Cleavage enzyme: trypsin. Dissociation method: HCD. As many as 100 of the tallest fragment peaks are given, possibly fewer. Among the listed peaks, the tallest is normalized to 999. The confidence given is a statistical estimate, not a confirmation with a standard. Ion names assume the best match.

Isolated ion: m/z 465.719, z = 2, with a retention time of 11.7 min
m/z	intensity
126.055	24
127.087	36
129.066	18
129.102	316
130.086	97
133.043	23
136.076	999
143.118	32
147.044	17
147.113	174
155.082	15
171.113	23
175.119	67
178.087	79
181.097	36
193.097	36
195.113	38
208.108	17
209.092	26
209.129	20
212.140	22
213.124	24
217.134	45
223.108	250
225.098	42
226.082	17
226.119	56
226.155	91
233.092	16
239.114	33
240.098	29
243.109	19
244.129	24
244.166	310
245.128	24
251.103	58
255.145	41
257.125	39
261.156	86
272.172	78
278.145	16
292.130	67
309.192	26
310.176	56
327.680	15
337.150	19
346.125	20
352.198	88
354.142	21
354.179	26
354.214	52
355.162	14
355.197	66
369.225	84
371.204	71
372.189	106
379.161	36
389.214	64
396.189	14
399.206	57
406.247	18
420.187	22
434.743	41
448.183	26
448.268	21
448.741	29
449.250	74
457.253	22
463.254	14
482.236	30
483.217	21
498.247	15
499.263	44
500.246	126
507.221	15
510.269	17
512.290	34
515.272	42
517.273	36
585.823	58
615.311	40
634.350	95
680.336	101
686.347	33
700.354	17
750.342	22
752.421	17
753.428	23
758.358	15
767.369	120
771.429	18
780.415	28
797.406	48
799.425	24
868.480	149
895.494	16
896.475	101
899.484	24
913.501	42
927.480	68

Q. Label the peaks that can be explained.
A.
m/z 147.113: y1
m/z 261.156: y2
m/z 389.214: y3
m/z 517.273: y4
m/z 680.336: y5
m/z 767.369: y6
m/z 251.103: b2
m/z 129.102: y1-18
m/z 130.086: y1-17
m/z 244.129: y2-17
m/z 371.204: y3-18
m/z 372.189: y3-17
m/z 499.263: y4-18
m/z 500.246: y4-17
m/z 750.342: y6-17
m/z 233.092: b2-18
m/z 223.108: a2
m/z 379.161: internal SYQ
m/z 420.187: internal YQQ
m/z 507.221: internal SYQQ
m/z 136.076: immonium Y

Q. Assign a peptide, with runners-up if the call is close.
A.
* YSYQQNK, probability 99%